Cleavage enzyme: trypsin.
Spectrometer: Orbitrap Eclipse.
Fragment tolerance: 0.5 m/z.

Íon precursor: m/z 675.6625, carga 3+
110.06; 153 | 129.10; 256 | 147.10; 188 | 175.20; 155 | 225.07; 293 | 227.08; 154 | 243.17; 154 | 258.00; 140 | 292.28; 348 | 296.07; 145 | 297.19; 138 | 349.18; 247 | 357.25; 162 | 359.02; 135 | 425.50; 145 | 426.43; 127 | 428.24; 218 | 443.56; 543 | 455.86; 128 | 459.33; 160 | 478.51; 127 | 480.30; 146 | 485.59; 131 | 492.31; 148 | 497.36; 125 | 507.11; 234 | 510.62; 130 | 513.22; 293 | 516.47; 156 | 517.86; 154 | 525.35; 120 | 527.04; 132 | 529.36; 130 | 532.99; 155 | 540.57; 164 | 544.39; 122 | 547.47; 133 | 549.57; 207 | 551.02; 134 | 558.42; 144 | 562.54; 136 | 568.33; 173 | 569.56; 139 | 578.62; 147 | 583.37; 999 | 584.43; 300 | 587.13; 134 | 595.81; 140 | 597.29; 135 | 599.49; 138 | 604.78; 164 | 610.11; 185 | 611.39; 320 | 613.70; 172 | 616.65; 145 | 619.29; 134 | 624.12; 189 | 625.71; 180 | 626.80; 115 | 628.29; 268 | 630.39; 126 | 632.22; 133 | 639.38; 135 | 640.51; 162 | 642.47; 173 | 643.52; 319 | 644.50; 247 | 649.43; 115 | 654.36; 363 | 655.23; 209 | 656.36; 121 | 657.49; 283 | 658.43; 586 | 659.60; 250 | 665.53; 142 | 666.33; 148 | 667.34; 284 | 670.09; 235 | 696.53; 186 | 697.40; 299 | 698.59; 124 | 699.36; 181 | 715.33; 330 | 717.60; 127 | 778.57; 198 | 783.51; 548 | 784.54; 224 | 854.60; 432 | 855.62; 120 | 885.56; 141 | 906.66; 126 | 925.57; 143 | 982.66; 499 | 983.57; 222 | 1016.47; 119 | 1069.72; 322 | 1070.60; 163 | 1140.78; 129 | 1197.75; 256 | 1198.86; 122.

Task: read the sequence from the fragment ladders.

For precursor m/z 675.6625 and charge 3+: neutral mass 2023.966 Da.

y series | from C-terminus | start H2O + H+ (19.018):
y1 175.20: +156.18 = R
y3 349.18: +173.98 = maybe S + S
y5 583.37: +234.19 = possibly A + Y, or F + S, or H + P, or M(+15.99) + S (order not shown)
y6 696.53: +113.16 = L/I
y7 783.51: +86.98 = S
y8 854.60: +71.09 = A
y9 925.57: +70.97 = A
y10 982.66: +57.09 = G
y11 1069.72: +87.06 = S
y12 1140.78: +71.06 = A
y13 1197.75: +56.97 = G
Taking the last y ion from MH+ leaves 827.22 = an unresolved gap

b series, N-terminal end first, starting from the mass of a proton (1.007):
b2 225.07: +224.06 = possibly H + S (order not shown)
b3 296.07: +71.00 = A
b? 628.29: +332.22 = an unresolved gap
b? 715.33: +87.04 = S
b? 885.56: +170.23 = possibly A + V, or G + L/I (order not shown)

Between the cleavages of b 715.33 and y 1197.75, by the precursor mass: 112.90 = L/I

The steps fix <gap 224.06>A<gap 332.22>SLGASGAASL<gap 234.19><gap 173.98>R, where a mass stands for residues that they leave open. Each L may be isoleucine.

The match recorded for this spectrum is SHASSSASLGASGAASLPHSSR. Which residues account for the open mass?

224.06: SH, 224.091 by calculation
332.22: SSSA, 332.133 by calculation
234.19: PH, 234.112 by calculation
173.98: SS, 174.064 by calculation
Whole peptide: calculated 2023.967 Da, measured 2023.966.

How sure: 0.99
Ion assignments:
  110.06 immonium H
  175.20 y1
  225.07 b2
  292.28 y5^2
  296.07 b3
  349.18 y3
  443.56 b10^2
  551.02 b13^2
  583.37 y5
  584.43 y5+i
  599.49 y13^2
  628.29 b7
  665.53 b16^2
  696.53 y6
  697.40 b8-H2O
  698.59 b8-H2O+i
  699.36 y15^2
  715.33 b8
  778.57 y17^2
  783.51 y7
  784.54 y7+i
  854.60 y8
  855.62 y8+i
  885.56 b10
  925.57 y9
  982.66 y10
  983.57 y10+i
  1069.72 y11
  1070.60 y11+i
  1140.78 y12
  1197.75 y13
  1198.86 y13+i